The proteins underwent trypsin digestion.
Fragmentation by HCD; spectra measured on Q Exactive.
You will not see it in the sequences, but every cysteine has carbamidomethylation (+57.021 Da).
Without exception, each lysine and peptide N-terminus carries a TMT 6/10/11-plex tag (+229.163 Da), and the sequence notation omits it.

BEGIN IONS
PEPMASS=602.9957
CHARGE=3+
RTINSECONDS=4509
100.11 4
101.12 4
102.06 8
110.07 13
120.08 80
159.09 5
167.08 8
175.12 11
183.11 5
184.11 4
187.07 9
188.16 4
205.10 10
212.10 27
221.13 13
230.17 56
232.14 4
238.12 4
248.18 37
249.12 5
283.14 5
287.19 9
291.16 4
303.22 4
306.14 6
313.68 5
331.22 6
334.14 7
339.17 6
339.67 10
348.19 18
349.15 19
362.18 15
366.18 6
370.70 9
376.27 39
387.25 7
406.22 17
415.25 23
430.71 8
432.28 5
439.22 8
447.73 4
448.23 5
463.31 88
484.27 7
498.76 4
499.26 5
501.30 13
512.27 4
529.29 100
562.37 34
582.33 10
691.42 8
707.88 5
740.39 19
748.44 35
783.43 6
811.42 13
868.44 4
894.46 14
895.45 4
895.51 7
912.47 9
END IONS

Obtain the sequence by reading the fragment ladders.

The precursor sits at m/z 602.9957 with charge 3+, so the neutral mass is 1805.965 Da.

In the y series, reading runs from the C-terminus and begins at water plus a proton (19.018):
y1 376.27: +357.25 = K(+229.16)
y2 463.31: +87.04 = S
y3 562.37: +99.06 = V
y4 691.42: +129.05 = E
y5 748.44: +57.02 = G
y6 895.51: +147.07 = F
Last y ion to whole peptide (MH+): 911.46 = a gap (residues unknown)

b series | from N-terminus | start H+ (1.007):
b1 287.19: +286.18 = G with the terminal +229.16
b2 415.25: +128.06 = Q
b3 529.29: +114.04 = N
b5 740.39: +211.10 = a gap that could be N + P
b6 811.42: +71.03 = A
b7 912.47: +101.05 = T

Result: GQN(211.10 Da)ATFGEVSK, incomplete where a mass is shown.

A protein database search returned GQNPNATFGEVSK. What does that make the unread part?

The gap of 211.10 is PN, calculated 211.096.
The whole peptide comes to 1805.968 Da, against 1805.965 measured.

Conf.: almost certain
Annotation:
529.29,b3
463.31,y2
120.08,immonium F
230.17,cleaved tag
376.27,y1
748.44,y5
562.37,y3
212.10,internal NP
415.25,b2
740.39,b5
894.46,b7-H2O
221.13,internal TF-CO
501.30,a3
811.42,b6
205.10,internal FG
287.19,b1
187.07,internal GE
912.47,b7
102.06,immonium E
691.42,y4
334.14,internal FGE
387.25,a2
895.51,y6
783.43,a6
306.14,internal TFG
249.12,internal TF
283.14,internal PNA
512.27,b3-NH3
895.45,b7-NH3
184.11,internal NP-CO